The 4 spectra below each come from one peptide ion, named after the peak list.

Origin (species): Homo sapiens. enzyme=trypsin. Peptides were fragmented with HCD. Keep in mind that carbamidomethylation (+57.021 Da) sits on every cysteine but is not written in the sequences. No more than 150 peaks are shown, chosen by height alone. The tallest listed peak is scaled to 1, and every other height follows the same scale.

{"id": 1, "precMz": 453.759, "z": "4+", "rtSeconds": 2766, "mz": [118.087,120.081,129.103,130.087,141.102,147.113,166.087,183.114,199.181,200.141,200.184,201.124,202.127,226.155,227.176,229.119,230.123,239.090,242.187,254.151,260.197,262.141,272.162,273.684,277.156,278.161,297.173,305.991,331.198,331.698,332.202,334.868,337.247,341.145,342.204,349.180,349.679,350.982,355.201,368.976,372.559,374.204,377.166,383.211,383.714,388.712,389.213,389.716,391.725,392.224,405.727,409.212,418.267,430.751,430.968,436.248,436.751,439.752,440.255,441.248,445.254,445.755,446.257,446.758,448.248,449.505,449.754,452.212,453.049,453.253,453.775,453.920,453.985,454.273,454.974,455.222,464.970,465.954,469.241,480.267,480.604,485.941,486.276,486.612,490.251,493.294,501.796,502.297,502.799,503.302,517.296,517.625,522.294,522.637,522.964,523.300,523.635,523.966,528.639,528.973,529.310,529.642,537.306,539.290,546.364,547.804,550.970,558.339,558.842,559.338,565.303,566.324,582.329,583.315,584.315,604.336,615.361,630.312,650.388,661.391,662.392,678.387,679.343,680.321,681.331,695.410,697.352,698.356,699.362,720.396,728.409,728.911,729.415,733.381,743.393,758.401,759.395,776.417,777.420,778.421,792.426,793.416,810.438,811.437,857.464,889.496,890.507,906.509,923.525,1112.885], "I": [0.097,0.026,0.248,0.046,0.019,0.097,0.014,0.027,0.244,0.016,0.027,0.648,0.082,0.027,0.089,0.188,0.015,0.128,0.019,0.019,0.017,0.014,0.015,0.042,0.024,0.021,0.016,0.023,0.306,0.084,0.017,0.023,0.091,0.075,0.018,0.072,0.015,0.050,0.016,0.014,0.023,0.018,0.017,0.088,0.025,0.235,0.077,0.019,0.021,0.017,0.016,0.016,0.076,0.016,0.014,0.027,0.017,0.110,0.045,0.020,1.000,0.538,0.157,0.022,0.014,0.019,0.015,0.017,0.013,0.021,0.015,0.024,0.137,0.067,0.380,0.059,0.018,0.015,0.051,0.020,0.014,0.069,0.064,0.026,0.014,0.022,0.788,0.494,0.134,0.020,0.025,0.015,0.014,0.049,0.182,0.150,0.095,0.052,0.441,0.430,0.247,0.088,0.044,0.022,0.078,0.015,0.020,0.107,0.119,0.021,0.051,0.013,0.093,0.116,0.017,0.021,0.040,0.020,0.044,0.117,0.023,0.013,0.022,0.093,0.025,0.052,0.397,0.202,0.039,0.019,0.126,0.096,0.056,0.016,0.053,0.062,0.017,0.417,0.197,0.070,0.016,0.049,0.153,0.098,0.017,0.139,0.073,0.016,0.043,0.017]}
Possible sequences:
* DLKPQ[Deamidated]NLLIDDKGTIK (0.95)
* DLKPQN[Deamidated]LLIDDKGTIK (0.05)
Too few site-determining ions to place the modification firmly.
Modifications: deamidation on Q5; Protein match: Cyclin-dependent kinase 1 (CDK1, P06493); Stretches of unproven order: D1-L2, P4-Q5, G13-T14
Identified fragments under the best match: 147.113 -> y1 | 260.197 -> y2 | 418.267 -> y4 | 546.364 -> y5 | 273.684 -> y5 2+ | 661.391 -> y6 | 331.198 -> y6 2+ | 776.417 -> y7 | 388.712 -> y7 2+ | 889.496 -> y8 | 445.254 -> y8 2+ | 297.173 -> y8 3+ | 501.796 -> y9 2+ | 334.868 -> y9 3+ | 558.339 -> y10 2+ | 372.559 -> y10 3+ | 615.361 -> y11 2+ | 728.409 -> y13 2+ | 485.941 -> y13 3+ | 528.639 -> y14 3+ | 229.119 -> b2 | 583.315 -> b5 | 697.352 -> b6 | 349.180 -> b6 2+ | 810.438 -> b7 | 405.727 -> b7 2+ | 923.525 -> b8 | 129.103 -> y1-H2O | 130.087 -> y1-NH3 | 242.187 -> y2-H2O | 758.401 -> y7-H2O | 759.395 -> y7-NH3 | 565.303 -> b5-H2O | 679.343 -> b6-H2O | 680.321 -> b6-NH3 | 792.426 -> b7-H2O | 793.416 -> b7-NH3 | 201.124 -> a2 | 449.505 -> p-NH3 4+ | 906.509 -> p 2+ | 199.181 -> int LL-CO | 226.155 -> int KP | 227.176 -> int LL | 254.151 -> int GTI-H2O | 272.162 -> int GTI | 341.145 -> int PQ[Deamidated]N | 342.204 -> int LID | 355.201 -> int KPQ[Deamidated] | 469.241 -> int KPQ[Deamidated]N | 200.184 -> int LL-CO iso1 | 202.127 -> a2 iso1 | 230.123 -> b2 iso1 | 331.698 -> y6 2+ iso1 | 332.202 -> y6 2+ iso2 | 349.679 -> b6 2+ iso1 | 389.213 -> y7 2+ iso1 | 389.716 -> y7 2+ iso2 | 445.755 -> y8 2+ iso1 | 446.257 -> y8 2+ iso2 | 446.758 -> y8 2+ iso3 | 449.754 -> p-NH3 4+ iso1 | 486.276 -> y13 3+ iso1 | 486.612 -> y13 3+ iso2 | 502.297 -> y9 2+ iso1 | 502.799 -> y9 2+ iso2 | 503.302 -> y9 2+ iso3 | 528.973 -> y14 3+ iso1 | 529.310 -> y14 3+ iso2 | 529.642 -> y14 3+ iso3 | 558.842 -> y10 2+ iso1 | 584.315 -> b5 iso1 | 662.392 -> y6 iso1 | 698.356 -> b6 iso1 | 699.362 -> b6 iso2 | 728.911 -> y13 2+ iso1 | 729.415 -> y13 2+ iso2 | 777.420 -> y7 iso1 | 778.421 -> y7 iso2 | 811.437 -> b7 iso1 | 890.507 -> y8 iso1

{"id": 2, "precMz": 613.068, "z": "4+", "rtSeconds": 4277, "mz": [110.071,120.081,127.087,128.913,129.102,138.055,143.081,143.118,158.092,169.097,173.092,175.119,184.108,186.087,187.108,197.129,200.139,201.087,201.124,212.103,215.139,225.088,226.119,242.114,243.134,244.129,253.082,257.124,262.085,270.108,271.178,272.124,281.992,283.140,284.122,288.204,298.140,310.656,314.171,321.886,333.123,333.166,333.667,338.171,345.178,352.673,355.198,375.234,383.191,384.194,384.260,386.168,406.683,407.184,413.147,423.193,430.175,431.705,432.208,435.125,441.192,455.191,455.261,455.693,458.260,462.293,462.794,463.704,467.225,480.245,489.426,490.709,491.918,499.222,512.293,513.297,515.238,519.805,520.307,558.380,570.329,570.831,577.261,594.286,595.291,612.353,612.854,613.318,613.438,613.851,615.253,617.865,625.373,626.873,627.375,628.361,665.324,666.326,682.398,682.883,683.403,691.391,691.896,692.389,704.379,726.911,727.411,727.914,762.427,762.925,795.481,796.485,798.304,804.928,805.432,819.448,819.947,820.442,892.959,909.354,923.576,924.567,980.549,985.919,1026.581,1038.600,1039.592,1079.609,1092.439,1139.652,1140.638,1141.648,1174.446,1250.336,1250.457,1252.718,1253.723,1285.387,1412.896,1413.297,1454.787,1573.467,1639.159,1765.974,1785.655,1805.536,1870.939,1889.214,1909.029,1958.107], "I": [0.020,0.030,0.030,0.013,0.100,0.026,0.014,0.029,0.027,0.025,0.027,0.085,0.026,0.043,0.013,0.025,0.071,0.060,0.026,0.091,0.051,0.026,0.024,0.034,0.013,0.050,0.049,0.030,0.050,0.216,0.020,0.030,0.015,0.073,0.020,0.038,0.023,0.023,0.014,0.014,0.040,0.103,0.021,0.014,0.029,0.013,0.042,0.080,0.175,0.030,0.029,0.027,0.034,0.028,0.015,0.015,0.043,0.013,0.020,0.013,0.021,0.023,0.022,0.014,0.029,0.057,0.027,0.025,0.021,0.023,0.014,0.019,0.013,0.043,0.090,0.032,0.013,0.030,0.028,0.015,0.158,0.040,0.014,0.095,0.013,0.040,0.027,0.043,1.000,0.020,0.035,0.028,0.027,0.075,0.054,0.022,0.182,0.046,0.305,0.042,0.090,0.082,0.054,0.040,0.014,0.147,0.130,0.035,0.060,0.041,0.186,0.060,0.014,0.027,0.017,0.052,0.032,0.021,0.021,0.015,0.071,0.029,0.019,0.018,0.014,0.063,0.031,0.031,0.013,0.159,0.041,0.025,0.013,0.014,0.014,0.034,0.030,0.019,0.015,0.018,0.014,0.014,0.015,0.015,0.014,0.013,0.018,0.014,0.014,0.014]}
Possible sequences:
* [Acetyl]-QDLPNAMNAAEITDKLGLHSLR (0.99)
Modifications: acetylation on the N-terminus; Stretches of unproven order: Q1-M7
Identified fragments: 175.119 -> y1 | 288.204 -> y2 | 375.234 -> y3 | 512.293 -> y4 | 625.373 -> y5 | 682.398 -> y6 | 795.481 -> y7 | 923.576 -> y8 | 462.293 -> y8 2+ | 1038.600 -> y9 | 519.805 -> y9 2+ | 1139.652 -> y10 | 570.329 -> y10 2+ | 626.873 -> y11 2+ | 691.391 -> y12 2+ | 726.911 -> y13 2+ | 762.427 -> y14 2+ | 819.448 -> y15 2+ | 158.092 -> y1-NH3 | 271.178 -> y2-NH3 | 617.865 -> y11-H2O 2+ | 682.883 -> y12-NH3 2+ | 143.081 -> a1 | 173.092 -> int AE-CO | 184.108 -> int PN-CO | 186.087 -> int NA | 197.129 -> int IT-H2O | 201.087 -> int AE | 201.124 -> int SL | 212.103 -> int PN | 215.139 -> int IT | 243.134 -> int EI | 244.129 -> int DK | 257.124 -> int NAA | 272.124 -> int AAE | 283.140 -> int PNA | 314.171 -> int AEI | 345.178 -> int TDK | 386.168 -> int NAAE | 458.260 -> int ITDK | 110.071 -> imm(H) | 462.794 -> y8 2+ iso1 | 513.297 -> y4 iso1 | 520.307 -> y9 2+ iso1 | 570.831 -> y10 2+ iso1 | 627.375 -> y11 2+ iso1 | 683.403 -> y6 iso1 | 691.896 -> y12 2+ iso1 | 727.411 -> y13 2+ iso1 | 727.914 -> y13 2+ iso2 | 762.925 -> y14 2+ iso1 | 796.485 -> y7 iso1 | 819.947 -> y15 2+ iso1 | 820.442 -> y15 2+ iso2

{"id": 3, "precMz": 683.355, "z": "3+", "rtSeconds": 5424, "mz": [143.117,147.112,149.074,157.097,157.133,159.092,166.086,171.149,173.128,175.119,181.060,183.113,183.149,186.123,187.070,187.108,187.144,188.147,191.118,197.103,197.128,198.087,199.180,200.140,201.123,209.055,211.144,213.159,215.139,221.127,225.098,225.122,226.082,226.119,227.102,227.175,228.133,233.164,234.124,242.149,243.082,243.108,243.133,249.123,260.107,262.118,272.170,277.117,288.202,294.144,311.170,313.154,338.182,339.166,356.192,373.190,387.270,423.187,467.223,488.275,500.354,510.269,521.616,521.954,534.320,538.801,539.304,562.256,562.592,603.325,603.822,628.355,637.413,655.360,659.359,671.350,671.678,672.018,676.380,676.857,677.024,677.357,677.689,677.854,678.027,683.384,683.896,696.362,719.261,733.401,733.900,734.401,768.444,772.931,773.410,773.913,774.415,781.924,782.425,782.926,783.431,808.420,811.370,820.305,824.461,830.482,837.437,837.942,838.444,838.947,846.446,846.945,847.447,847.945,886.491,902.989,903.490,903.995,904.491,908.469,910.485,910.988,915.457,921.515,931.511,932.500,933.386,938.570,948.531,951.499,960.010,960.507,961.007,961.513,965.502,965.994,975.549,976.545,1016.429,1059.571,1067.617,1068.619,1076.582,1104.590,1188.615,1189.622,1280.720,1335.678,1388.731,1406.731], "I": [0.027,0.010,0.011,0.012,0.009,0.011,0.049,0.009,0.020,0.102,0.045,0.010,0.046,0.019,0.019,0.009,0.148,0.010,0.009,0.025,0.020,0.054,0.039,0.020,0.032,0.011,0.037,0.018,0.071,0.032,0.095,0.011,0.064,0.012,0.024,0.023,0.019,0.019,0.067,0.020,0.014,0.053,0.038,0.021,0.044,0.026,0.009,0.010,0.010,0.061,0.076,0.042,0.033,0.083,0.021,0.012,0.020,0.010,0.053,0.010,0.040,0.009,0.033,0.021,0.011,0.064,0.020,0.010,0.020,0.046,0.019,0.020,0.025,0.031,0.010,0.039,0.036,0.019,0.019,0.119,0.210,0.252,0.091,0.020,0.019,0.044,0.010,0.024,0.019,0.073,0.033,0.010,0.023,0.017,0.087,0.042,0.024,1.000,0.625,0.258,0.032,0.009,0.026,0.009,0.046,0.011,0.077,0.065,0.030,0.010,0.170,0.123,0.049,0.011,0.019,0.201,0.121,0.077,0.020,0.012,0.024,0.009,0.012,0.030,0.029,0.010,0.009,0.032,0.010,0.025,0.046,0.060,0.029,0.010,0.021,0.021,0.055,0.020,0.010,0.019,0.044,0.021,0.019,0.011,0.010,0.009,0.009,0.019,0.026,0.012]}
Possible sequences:
* QNLEPLFEQYINNLRR selected as M+1 (0.90)
Modifications: none; Stretches of unproven order: Y10-R15
Identified fragments: 175.119 -> y1 | 948.531 -> y7 | 538.801 -> y8 2+ | 603.325 -> y9 2+ | 676.857 -> y10 2+ | 733.401 -> y11 2+ | 781.924 -> y12 2+ | 846.446 -> y13 2+ | 902.989 -> y14 2+ | 960.010 -> y15 2+ | 243.108 -> b2 | 356.192 -> b3 | 655.360 -> y5-NH3 | 768.444 -> y6-NH3 | 931.511 -> y7-NH3 | 1059.571 -> y8-NH3 | 1188.615 -> y9-NH3 | 1335.678 -> y10-NH3 | 773.410 -> y12-NH3 2+ | 837.437 -> y13-H2O 2+ | 951.499 -> y15-NH3 2+ | 225.098 -> b2-H2O | 226.082 -> b2-NH3 | 338.182 -> b3-H2O | 339.166 -> b3-NH3 | 467.223 -> b4-H2O | 677.024 -> p-H2O 3+ | 183.149 -> int PL-CO | 200.140 -> int NL-CO | 211.144 -> int PL | 215.139 -> int LE-CO | 225.122 -> int LE-H2O | 227.102 -> int EP | 228.133 -> int NL | 243.133 -> int LE | 249.123 -> int FE-CO | 277.117 -> int FE | 539.304 -> y8 2+ iso1 | 603.822 -> y9 2+ iso1 | 677.357 -> p-H2O 3+ iso1 | 677.689 -> p-H2O 3+ iso2 | 678.027 -> p-H2O 3+ iso3 | 733.900 -> y11 2+ iso1 | 734.401 -> y11 2+ iso2 | 773.913 -> y12-NH3 2+ iso1 | 774.415 -> y12-NH3 2+ iso2 | 782.425 -> y12 2+ iso1 | 782.926 -> y12 2+ iso2 | 783.431 -> y12 2+ iso3 | 837.942 -> y13-H2O 2+ iso1 | 838.444 -> y13-H2O 2+ iso2 | 838.947 -> y13-H2O 2+ iso3 | 846.945 -> y13 2+ iso1 | 847.447 -> y13 2+ iso2 | 847.945 -> y13 2+ iso3 | 903.490 -> y14 2+ iso1 | 903.995 -> y14 2+ iso2 | 904.491 -> y14 2+ iso3 | 960.507 -> y15 2+ iso1 | 961.007 -> y15 2+ iso2 | 961.513 -> y15 2+ iso3 | 1189.622 -> y9-NH3 iso1

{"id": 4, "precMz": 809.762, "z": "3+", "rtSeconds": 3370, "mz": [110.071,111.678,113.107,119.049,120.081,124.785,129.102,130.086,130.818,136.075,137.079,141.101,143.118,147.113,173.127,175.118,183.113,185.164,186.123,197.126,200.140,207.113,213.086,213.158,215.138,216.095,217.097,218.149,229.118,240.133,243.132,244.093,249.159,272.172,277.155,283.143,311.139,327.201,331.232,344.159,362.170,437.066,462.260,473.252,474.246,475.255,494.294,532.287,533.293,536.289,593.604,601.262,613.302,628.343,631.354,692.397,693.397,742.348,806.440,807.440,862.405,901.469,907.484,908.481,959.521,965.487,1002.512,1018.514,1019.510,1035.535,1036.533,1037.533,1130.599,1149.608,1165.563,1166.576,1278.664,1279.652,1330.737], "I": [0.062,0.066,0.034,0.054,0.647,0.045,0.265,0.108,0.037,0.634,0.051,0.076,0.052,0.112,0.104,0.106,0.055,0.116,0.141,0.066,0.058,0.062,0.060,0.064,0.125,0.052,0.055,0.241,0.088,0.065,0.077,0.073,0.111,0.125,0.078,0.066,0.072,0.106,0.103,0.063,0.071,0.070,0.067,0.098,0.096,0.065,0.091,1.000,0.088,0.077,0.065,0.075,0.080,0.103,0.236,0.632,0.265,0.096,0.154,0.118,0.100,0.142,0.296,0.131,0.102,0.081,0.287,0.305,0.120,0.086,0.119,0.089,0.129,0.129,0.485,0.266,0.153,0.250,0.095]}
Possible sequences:
* LEAYQHLFYLLQTNPTYLAK selected as M+1 (0.90)
Modifications: none; Protein match: Ras GTPase-activating-like protein IQGAP1 (IQGAP1, P46940); Stretches of unproven order: L1-E2, A3-H6, L7-F8, P15-T16
Identified fragments: 147.113 -> y1 | 218.149 -> y2 | 331.232 -> y3 | 494.294 -> y4 | 692.397 -> y6 | 806.440 -> y7 | 907.484 -> y8 | 1035.535 -> y9 | 631.354 -> y11 2+ | 243.132 -> b2 | 742.348 -> b6 | 1002.512 -> b8 | 1165.563 -> b9 | 1278.664 -> b10 | 129.102 -> y1-H2O | 130.086 -> y1-NH3 | 200.140 -> y2-H2O | 1018.514 -> y9-NH3 | 1130.599 -> y10-H2O | 215.138 -> a2 | 216.095 -> int TN | 249.159 -> int YL-CO | 277.155 -> int YL | 283.143 -> int FY-CO | 311.139 -> int FY | 344.159 -> int PTY-H2O | 362.170 -> int PTY | 475.255 -> int PTYL | 110.071 -> imm(H) | 120.081 -> imm(F) | 136.075 -> imm(Y) | 137.079 -> imm(Y) iso1 | 693.397 -> y6 iso1 | 807.440 -> y7 iso1 | 908.481 -> y8 iso1 | 1019.510 -> y9-NH3 iso1 | 1036.533 -> y9 iso1 | 1037.533 -> y9 iso2 | 1166.576 -> b9 iso1